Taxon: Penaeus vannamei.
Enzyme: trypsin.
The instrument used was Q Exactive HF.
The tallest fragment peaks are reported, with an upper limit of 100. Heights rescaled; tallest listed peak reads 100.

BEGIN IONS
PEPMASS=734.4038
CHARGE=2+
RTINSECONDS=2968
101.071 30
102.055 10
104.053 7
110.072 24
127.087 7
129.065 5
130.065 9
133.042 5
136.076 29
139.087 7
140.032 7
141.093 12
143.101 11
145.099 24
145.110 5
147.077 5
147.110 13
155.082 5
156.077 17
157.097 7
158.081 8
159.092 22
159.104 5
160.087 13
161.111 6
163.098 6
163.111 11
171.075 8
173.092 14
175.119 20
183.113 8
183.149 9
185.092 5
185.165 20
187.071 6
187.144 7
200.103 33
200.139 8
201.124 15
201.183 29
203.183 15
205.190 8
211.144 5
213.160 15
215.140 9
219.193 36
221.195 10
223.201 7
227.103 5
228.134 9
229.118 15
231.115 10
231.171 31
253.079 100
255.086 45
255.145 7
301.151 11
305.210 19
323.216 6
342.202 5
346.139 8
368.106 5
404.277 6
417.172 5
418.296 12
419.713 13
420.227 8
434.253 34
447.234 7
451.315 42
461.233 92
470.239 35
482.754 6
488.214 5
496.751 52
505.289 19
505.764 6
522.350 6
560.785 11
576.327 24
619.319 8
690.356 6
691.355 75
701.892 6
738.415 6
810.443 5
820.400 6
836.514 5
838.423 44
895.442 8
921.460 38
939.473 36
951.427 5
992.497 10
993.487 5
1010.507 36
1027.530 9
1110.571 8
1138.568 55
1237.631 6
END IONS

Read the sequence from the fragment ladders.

At charge 2+, a precursor m/z of 734.4038 gives a neutral mass of 1466.793 Da.

The b ions, taken from the N-terminus, build up from a proton (1.007):
b1 434.253: +433.246 = E with the terminal +304.21
b2 505.289: +71.036 = A
b3 576.327: +71.038 = A
b4 691.355: +115.028 = D
b5 838.423: +147.068 = F
b6 939.473: +101.050 = T
b7 1010.507: +71.034 = A
b8 1138.568: +128.061 = Q
b9 1237.631: +99.063 = V
The last b ion falls 212.16 short of MH+ minus water, which corresponds to possibly L/I + V

Partial sequence: [iTRAQ8plex]-EAADFTAQV[212.16 Da].

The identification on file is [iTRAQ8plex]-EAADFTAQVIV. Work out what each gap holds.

IV weighs 212.152, for the gap of 212.16.
Peptide mass: 1466.792 Da (calculated).

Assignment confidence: 0.99
Fragment ions: 691.355: b4 | 1138.568: b8 | 838.423: b5 | 921.460: b6-H2O | 939.473: b6 | 1010.507: b7 | 434.253: b1 | 231.171: y2 | 101.071: immonium Q | 576.327: b3 | 305.210: tag ion | 505.289: b2 | 213.160: y2-H2O | 301.151: int. TAQ | 102.055: immonium E | 992.497: b7-H2O | 1110.571: a8 | 820.400: b5-H2O | 1237.631: b9